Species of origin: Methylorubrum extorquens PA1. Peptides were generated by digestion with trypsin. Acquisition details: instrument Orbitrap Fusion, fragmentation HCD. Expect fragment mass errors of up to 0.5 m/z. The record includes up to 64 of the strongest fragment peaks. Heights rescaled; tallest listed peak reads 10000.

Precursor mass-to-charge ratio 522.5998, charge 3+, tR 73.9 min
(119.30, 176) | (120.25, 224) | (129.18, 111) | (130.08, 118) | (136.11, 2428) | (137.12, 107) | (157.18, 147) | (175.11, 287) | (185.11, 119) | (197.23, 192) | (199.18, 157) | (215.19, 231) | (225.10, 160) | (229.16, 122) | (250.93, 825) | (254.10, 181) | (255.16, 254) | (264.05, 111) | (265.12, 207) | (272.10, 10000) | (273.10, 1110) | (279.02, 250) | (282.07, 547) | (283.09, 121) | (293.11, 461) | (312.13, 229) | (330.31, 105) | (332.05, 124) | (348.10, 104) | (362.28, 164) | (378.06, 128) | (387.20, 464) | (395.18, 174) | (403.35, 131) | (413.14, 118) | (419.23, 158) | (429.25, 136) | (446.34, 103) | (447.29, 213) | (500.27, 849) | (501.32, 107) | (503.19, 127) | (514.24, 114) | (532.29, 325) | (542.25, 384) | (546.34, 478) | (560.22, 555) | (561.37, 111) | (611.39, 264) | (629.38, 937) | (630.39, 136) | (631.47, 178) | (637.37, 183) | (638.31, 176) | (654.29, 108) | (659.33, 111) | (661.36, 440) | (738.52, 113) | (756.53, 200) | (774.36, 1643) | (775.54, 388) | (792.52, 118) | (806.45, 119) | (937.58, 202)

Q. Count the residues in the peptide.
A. It contains 13 residues.

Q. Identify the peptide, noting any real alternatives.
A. LPTTFVDYEIDPR
Conf.: high, 99%
Close rivals: none close

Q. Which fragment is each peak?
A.
| m/z | ion |
|---|---|
| 136.11 | Imm-Y |
| 175.11 | y1 |
| 250.93 | y4^2 |
| 255.16 | y2-NH3 |
| 272.10 | y2 |
| 312.13 | b3 |
| 387.20 | y3 |
| 500.27 | y4 |
| 501.32 | y4 M+1 |
| 532.29 | a5 |
| 542.25 | b5-H2O |
| 560.22 | b5 |
| 561.37 | b5 M+1 |
| 611.39 | y5-H2O |
| 629.38 | y5 |
| 630.39 | y5 M+1 |
| 774.36 | b7 |
| 775.54 | b7 M+1 |
| 937.58 | b8 |

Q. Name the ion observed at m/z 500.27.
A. The peak at m/z 500.27 belongs to y4, i.e. the last 4 residues (IDPR), charge 1+.

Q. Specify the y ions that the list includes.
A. y1, y2, y3, y4 and y5.